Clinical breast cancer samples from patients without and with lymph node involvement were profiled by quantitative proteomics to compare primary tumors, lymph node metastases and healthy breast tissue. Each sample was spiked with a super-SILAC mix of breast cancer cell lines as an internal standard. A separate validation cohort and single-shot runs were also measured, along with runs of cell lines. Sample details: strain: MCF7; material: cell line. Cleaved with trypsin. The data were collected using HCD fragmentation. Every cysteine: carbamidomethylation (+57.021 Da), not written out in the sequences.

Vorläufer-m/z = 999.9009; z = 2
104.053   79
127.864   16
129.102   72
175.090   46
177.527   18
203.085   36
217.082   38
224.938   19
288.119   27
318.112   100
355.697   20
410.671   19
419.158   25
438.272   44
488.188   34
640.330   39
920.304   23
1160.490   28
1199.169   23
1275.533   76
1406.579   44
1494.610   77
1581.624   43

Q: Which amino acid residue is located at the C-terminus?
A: K (lysine).

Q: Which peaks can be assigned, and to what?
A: 438.27 y3, 640.33 y5, 1275.53 y10, 1406.58 y11, 203.09 b2, 318.11 b3, 419.16 b4, 129.10 y1-H2O, 175.09 a2, 217.08 int(DT), 288.12 int(ADT), 104.05 immonium M

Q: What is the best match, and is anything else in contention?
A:
1. MADTSSMDEDFESDYKK: 0.99

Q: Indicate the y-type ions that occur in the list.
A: y3, y5, y10 and y11.

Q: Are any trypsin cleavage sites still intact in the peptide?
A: Total missed: 1 (after K16).